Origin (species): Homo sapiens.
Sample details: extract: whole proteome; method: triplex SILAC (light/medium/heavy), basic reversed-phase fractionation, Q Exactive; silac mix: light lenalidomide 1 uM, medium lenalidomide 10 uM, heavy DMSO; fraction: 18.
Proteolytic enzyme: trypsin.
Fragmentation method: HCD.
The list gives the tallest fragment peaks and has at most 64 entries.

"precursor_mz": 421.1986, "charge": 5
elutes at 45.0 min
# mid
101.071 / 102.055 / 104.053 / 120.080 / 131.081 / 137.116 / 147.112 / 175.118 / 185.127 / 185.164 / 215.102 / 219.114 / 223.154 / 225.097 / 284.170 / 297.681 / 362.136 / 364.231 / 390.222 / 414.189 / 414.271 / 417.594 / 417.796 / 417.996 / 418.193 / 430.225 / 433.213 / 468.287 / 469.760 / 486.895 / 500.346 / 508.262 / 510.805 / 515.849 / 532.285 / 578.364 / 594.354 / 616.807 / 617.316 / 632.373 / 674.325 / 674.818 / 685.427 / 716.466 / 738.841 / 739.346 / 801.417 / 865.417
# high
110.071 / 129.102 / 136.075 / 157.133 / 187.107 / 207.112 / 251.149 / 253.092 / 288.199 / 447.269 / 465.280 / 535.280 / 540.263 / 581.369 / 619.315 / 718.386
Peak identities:
* 175.118 = y1+
* 288.199 = y2+
* 469.760 = y7++
* 535.280 = y8++
* 616.807 = y9++
* 674.325 = y10++
* 738.841 = y11++
* 253.092 = b2+
* 225.097 = a2+
* 417.594 = parent-H2O^5
* 417.796 = parent-NH3^5
* 102.055 = E immonium
* 104.053 = M immonium
* 110.071 = H immonium
* 136.075 = Y immonium
* 417.996 = parent-NH3^5 isotope
* 418.193 = parent-NH3^5 2nd isotope
* 739.346 = y11++ isotope
Match: DHSASKEDYMDRLEHLR (99%)
Precursor error: -3.8 ppm; Matched intensity: 30%; Bonds covered: 8 of 16; From protein: mRNA (2'-O-methyladenosine-N(6)-)-methyltransferase (PCIF1, Q9H4Z3); Residues: 326-342; Residues the ladder does not order: D1-H2, S3-K6, D11-H15